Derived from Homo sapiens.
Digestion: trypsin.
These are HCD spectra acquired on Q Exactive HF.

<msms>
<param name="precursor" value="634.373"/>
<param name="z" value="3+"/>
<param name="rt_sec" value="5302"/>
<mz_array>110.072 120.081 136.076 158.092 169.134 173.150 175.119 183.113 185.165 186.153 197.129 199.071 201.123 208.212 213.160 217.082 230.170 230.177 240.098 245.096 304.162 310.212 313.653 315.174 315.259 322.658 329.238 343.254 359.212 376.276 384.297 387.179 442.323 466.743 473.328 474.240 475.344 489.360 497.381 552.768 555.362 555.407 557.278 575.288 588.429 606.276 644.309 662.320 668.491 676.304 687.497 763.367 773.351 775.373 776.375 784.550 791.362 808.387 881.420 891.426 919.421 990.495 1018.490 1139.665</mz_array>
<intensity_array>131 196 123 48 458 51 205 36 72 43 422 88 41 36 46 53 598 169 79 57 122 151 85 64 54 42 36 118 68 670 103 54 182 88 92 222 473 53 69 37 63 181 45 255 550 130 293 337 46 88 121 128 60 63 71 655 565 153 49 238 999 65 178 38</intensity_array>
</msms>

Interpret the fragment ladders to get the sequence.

Precursor at m/z 634.373 and 3+, hence neutral mass 1900.097 Da.

Start at 19.018 (water plus a proton) and follow the y series from the C-terminus:
y1 376.276: +357.258 = K(+229.16)
y2 475.344: +99.068 = V
y3 588.429: +113.085 = L/I
y4 687.497: +99.068 = V
y5 784.550: +97.053 = P
Between the last y ion and the whole peptide (MH+): 1116.55 = a stretch of undetermined residues

b series, read from the N-terminus, starting from a proton (1.007):
b1 359.212: +358.205 = E with the terminal +229.16
b2 474.240: +115.028 = D
b3 575.288: +101.048 = T
b4 662.320: +87.032 = S
b5 791.362: +129.042 = E
b6 919.421: +128.059 = Q
b7 1018.490: +99.069 = V

The complement of y 784.550 lies 99.07 from b 1018.490: V

[TMT6plex]-EDTSEQVVPVLVK[TMT6plex] matches; calculated mass 1900.092 Da. Telling L from I takes more than these masses.

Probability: 99%
Interpreted peaks:
internal VP-CO: 169.134
internal VL-CO: 185.165
internal VP: 197.129
internal DT-H2O: 199.071
internal VL: 213.160
internal DT: 217.082
whole tag: 230.170
internal PVL: 310.212
b1: 359.212
y1: 376.276
b2: 474.240
y2: 475.344
b3-H2O: 557.278
b3: 575.288
y3: 588.429
b4-H2O: 644.309
b4: 662.320
y4: 687.497
a5: 763.367
b5-H2O: 773.351
y5: 784.550
b5: 791.362
a6: 891.426
b6: 919.421
a7: 990.495
b7: 1018.490